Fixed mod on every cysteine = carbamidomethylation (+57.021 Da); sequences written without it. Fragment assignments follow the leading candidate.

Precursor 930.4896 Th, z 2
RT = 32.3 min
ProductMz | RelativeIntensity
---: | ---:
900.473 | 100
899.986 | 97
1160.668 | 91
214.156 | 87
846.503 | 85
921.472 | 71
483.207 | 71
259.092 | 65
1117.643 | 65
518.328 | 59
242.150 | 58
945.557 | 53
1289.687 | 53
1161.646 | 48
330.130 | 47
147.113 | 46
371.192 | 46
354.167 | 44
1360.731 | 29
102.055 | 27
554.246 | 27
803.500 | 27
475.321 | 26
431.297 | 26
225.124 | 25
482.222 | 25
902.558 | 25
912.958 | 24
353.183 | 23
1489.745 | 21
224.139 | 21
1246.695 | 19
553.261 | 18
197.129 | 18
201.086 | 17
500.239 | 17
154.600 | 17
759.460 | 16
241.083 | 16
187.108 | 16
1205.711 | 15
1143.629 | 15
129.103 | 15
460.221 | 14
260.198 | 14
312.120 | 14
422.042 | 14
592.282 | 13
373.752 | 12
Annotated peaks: 1160.668 y10, 214.156 a2, 846.503 y7, 921.472 p-H2O++, 483.207 b4-NH3, 259.092 EE internal, 518.328 y4, 242.150 b2, 945.557 y8, 1289.687 y11, 330.130 EEA internal, 147.113 y1, 371.192 b3, 354.167 b3-NH3, 1360.731 y12, 102.055 imm. E, 554.246 b5-NH3, 431.297 y3, 225.124 b2-NH3, 482.222 b4-H2O, 353.183 b3-H2O, 224.139 b2-H2O, 553.261 b5-H2O, 201.086 EA internal, 500.239 b4, 759.460 y6, 241.083 EE-H2O internal, 187.108 VS internal, 1143.629 y10-NH3, 129.103 y1-H2O, 260.198 y2, 312.120 EEA-H2O internal
Proposed peptides:
* QLEEAESQVSQLSK[Carbamyl]LK	probable
Elemental formula: C78H134N22O30; Mass error: +0.6 ppm; Matched intensity: 69%; Cleavages seen: 12 of 15; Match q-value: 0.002; Source protein: Myosin heavy chain, muscle (ANN_16030, A0ABQ8SHU0); Organism: Periplaneta americana; Precursor neutral mass: 1858.965 Da; Order not fixed by the main ion series: Q1-L2, S7-Q8, Q11-L12

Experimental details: In terms of species, the sample is from Periplaneta americana. Proteome of brain tissue from American cockroaches killed by exposure to a commercial pesticide (Laxman Rekha) was profiled to identify proteins expressed under pesticide stress. A single pooled brain lysate from treated insects was analysed. Sample details: material: brain tissue; treatment: commercial pesticide (Laxman Rekha). The digestion used trypsin. Fragmentation was carried out by HCD, with Q Exactive as the instrument.